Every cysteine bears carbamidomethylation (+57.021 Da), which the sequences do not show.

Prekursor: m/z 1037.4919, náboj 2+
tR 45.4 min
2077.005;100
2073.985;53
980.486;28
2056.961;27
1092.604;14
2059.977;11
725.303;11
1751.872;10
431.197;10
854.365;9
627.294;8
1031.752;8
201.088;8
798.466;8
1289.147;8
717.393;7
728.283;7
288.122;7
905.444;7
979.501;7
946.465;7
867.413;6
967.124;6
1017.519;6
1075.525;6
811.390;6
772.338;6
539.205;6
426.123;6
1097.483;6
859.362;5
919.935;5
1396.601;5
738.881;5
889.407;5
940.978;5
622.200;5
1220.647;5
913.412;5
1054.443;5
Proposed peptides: {"EAMGHNLIILQEGTDQSAF": "75%", "anything else": "25%"}
Precursor neutral mass: 2072.969 Da
Marked peaks: 2073.985 p; 1092.604 b10; 725.303 y7; 854.365 y8; 201.088 b2; 979.501 b9; 946.465 b18-NH3²⁺; 867.413 b16-NH3²⁺; 1220.647 b11

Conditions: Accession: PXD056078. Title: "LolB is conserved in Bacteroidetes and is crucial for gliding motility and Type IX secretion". In terms of species, the sample is from Flavobacterium johnsoniae. The enzyme used for digestion was trypsin. Instrument used: timsTOF Pro.